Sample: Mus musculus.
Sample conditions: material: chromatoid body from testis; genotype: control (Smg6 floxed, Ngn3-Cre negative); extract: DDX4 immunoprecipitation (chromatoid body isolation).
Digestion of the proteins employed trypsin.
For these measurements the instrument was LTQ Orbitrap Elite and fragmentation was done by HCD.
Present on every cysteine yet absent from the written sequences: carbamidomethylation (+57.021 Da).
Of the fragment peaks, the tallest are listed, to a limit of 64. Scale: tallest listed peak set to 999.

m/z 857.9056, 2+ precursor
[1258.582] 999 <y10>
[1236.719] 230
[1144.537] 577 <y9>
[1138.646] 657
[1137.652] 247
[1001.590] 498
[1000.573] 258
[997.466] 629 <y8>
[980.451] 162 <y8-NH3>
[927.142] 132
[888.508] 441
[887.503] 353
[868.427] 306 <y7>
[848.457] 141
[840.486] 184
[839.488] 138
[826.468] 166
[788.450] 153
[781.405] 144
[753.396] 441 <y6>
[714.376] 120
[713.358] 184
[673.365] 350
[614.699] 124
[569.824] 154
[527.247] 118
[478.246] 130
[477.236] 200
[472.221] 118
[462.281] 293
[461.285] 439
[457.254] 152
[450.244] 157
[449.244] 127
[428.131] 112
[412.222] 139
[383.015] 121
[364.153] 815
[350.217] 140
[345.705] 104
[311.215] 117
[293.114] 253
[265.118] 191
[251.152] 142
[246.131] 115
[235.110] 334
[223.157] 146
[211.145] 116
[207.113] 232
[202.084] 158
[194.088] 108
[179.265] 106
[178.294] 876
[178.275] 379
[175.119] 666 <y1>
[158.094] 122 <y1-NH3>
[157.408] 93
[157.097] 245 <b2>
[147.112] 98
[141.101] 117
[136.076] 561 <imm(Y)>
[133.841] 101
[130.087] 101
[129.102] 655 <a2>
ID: GVSNVNFEDYQSVTR (0.99)
PTMs: none
Chemical formula: C73H111N21O27
Mass error: +0.5 ppm
Explained intensity: 32%
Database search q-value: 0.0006
From protein: Serine/threonine-protein kinase ATR (Atr, Q9JKK8)
Neutral mass: 1713.797 Da
Residues the ladder does not order: G1-V2, S3-V5, Y10-T14